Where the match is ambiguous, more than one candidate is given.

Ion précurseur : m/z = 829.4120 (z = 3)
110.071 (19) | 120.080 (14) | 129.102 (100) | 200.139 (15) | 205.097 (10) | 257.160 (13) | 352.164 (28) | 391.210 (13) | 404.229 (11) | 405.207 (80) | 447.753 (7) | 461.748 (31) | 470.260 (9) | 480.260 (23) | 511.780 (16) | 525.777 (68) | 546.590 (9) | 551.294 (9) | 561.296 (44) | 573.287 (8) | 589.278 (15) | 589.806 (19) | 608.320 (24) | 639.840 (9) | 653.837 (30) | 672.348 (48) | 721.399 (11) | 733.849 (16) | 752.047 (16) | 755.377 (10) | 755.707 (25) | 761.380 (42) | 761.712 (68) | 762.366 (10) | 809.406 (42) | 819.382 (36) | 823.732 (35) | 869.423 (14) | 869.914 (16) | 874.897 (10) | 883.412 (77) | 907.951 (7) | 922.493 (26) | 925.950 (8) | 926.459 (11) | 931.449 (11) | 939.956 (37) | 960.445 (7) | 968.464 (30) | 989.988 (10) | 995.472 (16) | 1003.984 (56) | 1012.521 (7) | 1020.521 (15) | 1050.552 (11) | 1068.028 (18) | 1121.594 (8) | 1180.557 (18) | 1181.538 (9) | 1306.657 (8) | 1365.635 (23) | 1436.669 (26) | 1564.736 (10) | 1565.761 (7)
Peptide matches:
* [+43.0058]-MREIVHLQAGQC[+57.0215]GNQIGAKFW: 50%
* [+43.0058]-MREIVHIQAGQC[+57.0215]GNQIGAKFW: 50%
I/L variants: identical fragment masses.
Ion assignments (first sequence): H immonium 110.071 | F immonium 120.080 | int(AK) 200.139 | y1 205.097 | int(GAK) 257.160 | y2 352.164 | int(GAKF) 404.229 | b6^2 405.207 | b7^2 461.748 | y3 480.260 | b8^2 525.777 | y4 551.294 | b9^2 561.296 | b10^2 589.806 | y5 608.320 | b11^2 653.837 | b5 672.348 | y6 721.399 | b12^2 733.849 | b13^2 762.366 | b6 809.406 | b14^2 819.382 | precursor-17^3 823.732 | b15-17^2 874.897 | b15^2 883.412 | b7 922.493 | b16-17^2 931.449 | b16^2 939.956 | b17^2 968.464 | b18-17^2 995.472 | b18^2 1003.984 | y9 1020.521 | b8 1050.552 | b19^2 1068.028 | b9 1121.594 | y10 1180.557 | b11 1306.657 | y12 1365.635 | y13 1436.669 | y14 1564.736

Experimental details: This one is from Homo sapiens. The technique used to fragment the peptides was HCD.